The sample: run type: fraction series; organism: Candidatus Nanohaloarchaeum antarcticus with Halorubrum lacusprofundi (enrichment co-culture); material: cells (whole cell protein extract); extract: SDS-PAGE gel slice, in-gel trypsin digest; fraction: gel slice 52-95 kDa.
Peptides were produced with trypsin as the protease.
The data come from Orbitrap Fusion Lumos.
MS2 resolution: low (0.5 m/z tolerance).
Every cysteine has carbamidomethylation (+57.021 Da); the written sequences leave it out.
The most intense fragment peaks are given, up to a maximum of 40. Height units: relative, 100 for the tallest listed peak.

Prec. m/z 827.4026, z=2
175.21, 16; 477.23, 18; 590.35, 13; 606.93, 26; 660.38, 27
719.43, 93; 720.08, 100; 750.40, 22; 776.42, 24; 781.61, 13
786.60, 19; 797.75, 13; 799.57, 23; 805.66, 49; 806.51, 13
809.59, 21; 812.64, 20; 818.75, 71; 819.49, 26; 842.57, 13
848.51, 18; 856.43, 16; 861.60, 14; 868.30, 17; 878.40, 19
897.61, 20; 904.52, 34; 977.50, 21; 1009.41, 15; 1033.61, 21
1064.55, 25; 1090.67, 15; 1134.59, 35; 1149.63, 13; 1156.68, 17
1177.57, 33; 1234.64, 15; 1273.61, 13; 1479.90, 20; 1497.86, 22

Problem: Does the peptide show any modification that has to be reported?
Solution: No modifications to list.

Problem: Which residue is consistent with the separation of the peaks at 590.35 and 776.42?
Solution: The distance between the peaks is 186.07, which fits the residue mass of tryptophan (W), 186.08.

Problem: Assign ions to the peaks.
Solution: 719.43 -> y12^2; 818.75 -> precursor-18^2; 1134.59 -> y10; 904.52 -> y8; 1177.57 -> b9; 1064.55 -> b8; 776.42 -> y7; 750.40 -> b6; 1033.61 -> y9; 878.40 -> b7; 477.23 -> y5; 175.21 -> y1; 1234.64 -> b10; 1149.63 -> a9; 590.35 -> y6; 1273.61 -> y11-17

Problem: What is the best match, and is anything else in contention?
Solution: SEFRTEQWIGTSGR - 99%

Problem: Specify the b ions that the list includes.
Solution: b6, b7, b8, b9 and b10.

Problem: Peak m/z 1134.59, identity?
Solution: You are looking at y10 at m/z 1134.59, which corresponds to the last 10 residues (TEQWIGTSGR), charge 1+.

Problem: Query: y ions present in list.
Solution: y1, y5, y6, y7, y8, y9, y10 and y12.

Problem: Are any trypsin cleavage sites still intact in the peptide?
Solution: It contains 1, located after R4.